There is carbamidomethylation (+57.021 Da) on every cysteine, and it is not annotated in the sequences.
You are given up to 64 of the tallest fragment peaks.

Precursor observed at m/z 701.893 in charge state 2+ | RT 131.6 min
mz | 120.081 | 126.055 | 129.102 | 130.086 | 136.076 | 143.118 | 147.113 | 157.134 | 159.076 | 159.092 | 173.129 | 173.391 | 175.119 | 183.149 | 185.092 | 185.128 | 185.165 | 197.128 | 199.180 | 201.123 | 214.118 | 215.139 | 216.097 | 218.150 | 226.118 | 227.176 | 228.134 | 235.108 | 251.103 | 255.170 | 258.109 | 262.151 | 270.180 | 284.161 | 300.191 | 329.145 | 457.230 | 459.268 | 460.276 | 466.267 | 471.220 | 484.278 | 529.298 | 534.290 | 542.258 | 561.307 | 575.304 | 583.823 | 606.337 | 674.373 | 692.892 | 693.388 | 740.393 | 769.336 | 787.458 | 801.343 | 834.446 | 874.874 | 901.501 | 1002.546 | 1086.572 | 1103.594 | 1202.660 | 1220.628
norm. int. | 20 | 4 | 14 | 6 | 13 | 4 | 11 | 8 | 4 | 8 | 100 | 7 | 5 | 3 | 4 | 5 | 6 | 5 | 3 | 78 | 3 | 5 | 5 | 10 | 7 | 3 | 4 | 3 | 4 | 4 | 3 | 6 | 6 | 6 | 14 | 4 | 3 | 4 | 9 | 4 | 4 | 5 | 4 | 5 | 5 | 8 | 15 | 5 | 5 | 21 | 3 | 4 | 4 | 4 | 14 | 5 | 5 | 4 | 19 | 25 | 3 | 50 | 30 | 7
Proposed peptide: SIVTTNLVDEIAK 0.99
Modified residues: none
Chemical formula: C61H107N15O22
Matched intensity: 66%
Backbone bonds with an ion: 10 of 12
Measured neutral mass: 1401.771 Da
Peak assignments: 129.102 (y(1)-H2O), 130.086 (y(1)-NH3), 147.113 (y(1)), 173.129 (a(2)), 201.123 (b(2)), 216.097 (TN internal), 218.150 (y(2)), 228.134 (NL internal), 300.191 (b(3)), 457.230 (LVDE internal), 460.276 (y(4)), 484.278 (b(5)-H2O), 575.304 (y(5)), 674.373 (y(6)), 692.892 (parent-H2O^2+), 693.388 (parent-H2O^2+ iso1), 787.458 (y(7)), 901.501 (y(8)), 1002.546 (y(9)), 1086.572 (y(10)-NH3), 1103.594 (y(10)), 1202.660 (y(11))
Looks chimeric with: AISEGIEVFGINR, charge 2, m/z 702.88; its peaks: 175.119 (y(1)), 185.128 (b(2)), 459.268 (y(4)), 606.337 (y(5)), 834.446 (y(7)), 1220.628 (y(11))

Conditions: The sample: organism: human gut microbiota; material: fecal microbes (stool). Peptides were produced with trypsin as the protease. Peptides were fragmented with HCD and the spectra were recorded on Orbitrap Fusion.